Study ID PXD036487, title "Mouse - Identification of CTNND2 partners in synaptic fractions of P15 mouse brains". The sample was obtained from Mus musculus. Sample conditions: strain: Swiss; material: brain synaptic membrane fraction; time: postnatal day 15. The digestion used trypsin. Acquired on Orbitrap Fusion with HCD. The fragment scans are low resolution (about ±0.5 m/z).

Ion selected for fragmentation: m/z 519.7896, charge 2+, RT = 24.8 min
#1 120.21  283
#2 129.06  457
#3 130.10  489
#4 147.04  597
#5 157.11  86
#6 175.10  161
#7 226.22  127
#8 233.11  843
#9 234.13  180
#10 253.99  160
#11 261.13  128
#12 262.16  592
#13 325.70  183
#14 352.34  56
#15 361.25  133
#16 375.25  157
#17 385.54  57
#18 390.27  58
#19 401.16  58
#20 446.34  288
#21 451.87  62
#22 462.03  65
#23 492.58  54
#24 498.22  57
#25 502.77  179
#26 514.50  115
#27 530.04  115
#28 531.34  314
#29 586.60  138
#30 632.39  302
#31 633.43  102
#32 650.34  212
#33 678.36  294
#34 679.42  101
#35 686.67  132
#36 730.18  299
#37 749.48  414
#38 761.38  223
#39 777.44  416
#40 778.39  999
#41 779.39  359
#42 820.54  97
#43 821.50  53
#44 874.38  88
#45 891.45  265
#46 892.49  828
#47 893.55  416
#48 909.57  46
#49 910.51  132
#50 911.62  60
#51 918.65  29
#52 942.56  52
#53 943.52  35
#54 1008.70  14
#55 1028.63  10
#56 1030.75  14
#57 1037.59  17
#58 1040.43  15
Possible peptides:
1) FINRFVDK, probability 0.99
Modifications: none | Monoisotopic mass: 1037.5658 Da | Precursor error: -1.1 ppm | Bonds covered: 7 of 7 | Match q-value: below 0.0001 | Observed mass: 1037.565 Da
Ions assigned:
#1 120.21  283 ?
#2 129.06  457 y(1)-H2O+
#3 130.10  489 y(1)-NH3+
#4 147.04  597 y(1)+
#5 157.11  86 ?
#6 175.10  161 ?
#7 226.22  127 ?
#8 233.11  843 a(2)+
#9 234.13  180 ?
#10 253.99  160 ?
#11 261.13  128 b(2)+
#12 262.16  592 y(2)+
#13 325.70  183 ?
#14 352.34  56 ?
#15 361.25  133 y(3)+
#16 375.25  157 b(3)+
#17 385.54  57 ?
#18 390.27  58 ?
#19 401.16  58 ?
#20 446.34  288 y(7)++
#21 451.87  62 ?
#22 462.03  65 ?
#23 492.58  54 ?
#24 498.22  57 ?
#25 502.77  179 ?
#26 514.50  115 ?
#27 530.04  115 ?
#28 531.34  314 b(4)+
#29 586.60  138 ?
#30 632.39  302 ?
#31 633.43  102 ?
#32 650.34  212 a(5)+
#33 678.36  294 b(5)+
#34 679.42  101 b(5)+ isotope
#35 686.67  132 ?
#36 730.18  299 ?
#37 749.48  414 ?
#38 761.38  223 y(6)-NH3+
#39 777.44  416 b(6)+
#40 778.39  999 y(6)+
#41 779.39  359 y(6)+ isotope
#42 820.54  97 ?
#43 821.50  53 ?
#44 874.38  88 b(7)-H2O+ or y(7)-NH3+
#45 891.45  265 y(7)+
#46 892.49  828 b(7)+
#47 893.55  416 b(7)+ isotope
#48 909.57  46 ?
#49 910.51  132 ?
#50 911.62  60 ?
#51 918.65  29 ?
#52 942.56  52 ?
#53 943.52  35 ?
#54 1008.70  14 ?
#55 1028.63  10 ?
#56 1030.75  14 ?
#57 1037.59  17 ?
#58 1040.43  15 ?